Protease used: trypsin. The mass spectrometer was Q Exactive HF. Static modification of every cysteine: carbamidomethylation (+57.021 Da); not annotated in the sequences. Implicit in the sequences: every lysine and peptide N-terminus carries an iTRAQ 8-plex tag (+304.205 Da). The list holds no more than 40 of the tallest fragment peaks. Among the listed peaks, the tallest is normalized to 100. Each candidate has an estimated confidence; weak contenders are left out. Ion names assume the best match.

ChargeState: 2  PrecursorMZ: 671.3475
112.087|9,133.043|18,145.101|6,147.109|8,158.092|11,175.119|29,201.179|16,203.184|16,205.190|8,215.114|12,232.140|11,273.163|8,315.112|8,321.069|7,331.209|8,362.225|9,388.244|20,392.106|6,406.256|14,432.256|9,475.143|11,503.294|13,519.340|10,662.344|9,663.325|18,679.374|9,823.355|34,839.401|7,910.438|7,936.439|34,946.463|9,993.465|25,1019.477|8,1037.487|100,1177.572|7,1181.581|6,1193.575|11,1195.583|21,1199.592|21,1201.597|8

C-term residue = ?
R (arginine).

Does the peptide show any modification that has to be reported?
No.

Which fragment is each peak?
175.119 = y1 | 232.140 = y2 | 331.209 = y3 | 432.256 = y4 | 503.294 = y5 | 663.325 = y6 | 823.355 = y7 | 936.439 = y8 | 406.256 = b1 | 519.340 = b2 | 679.374 = b3 | 839.401 = b4 | 910.438 = b5 | 158.092 = y1-NH3 | 215.114 = y2-NH3 | 662.344 = precursor-H2O^2+ | 321.069 = internal-CC | 392.106 = internal-CCA | 112.087 = immonium R-NH3 | 133.043 = immonium C(cam)

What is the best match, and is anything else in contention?
- TLCCATVGR (prob. 0.99)

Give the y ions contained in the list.
y1, y2, y3, y4, y5, y6, y7 and y8.

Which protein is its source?
Fibrillin-1 (A0A8C2NW57), residues 207 to 215; number of other genes with the same peptide: 9.